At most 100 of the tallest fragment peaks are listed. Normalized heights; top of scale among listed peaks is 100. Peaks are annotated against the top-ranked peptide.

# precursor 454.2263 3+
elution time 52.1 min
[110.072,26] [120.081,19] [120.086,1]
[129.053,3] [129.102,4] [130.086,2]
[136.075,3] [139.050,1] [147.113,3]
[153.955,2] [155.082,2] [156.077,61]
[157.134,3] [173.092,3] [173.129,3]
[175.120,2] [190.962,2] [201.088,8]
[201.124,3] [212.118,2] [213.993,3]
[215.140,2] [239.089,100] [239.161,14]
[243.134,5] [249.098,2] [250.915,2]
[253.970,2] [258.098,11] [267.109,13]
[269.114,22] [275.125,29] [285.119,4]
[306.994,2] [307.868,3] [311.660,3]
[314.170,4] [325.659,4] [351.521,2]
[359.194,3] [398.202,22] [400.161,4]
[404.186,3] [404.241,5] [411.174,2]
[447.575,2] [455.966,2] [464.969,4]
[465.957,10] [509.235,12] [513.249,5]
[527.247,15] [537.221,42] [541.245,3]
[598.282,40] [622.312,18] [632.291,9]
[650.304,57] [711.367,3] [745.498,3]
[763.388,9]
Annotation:
y1	156.077
y2	285.119
y3	398.202
y4	527.247
y5	598.282
y6	711.367
b2	275.125
b4	537.221
b4²⁺	269.114
b5	650.304
b5²⁺	325.659
b6	763.388
y2-H2O	267.109
y4-H2O	509.235
b3-H2O	404.186
b5-H2O	632.291
a5	622.312
int AE-CO	173.092
int AE	201.088
int EL-CO	215.140
int EL	243.134
int LAE	314.170
int HFD	400.161
int HFDL	513.249
imm H	110.072
imm F	120.081
Best hit: HHFDLLAELEH - 0.99
Molecular formula: C62H89N17O18; Calculated mass: 1359.6571 Da; Share of listed intensity explained: 67%; Bonds covered: 8 of 10; Protein: Protein FAN (NSMAF, Q92636); Position in protein: 752-762

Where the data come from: The sample originates from Homo sapiens. The experiment used HCD for fragmentation.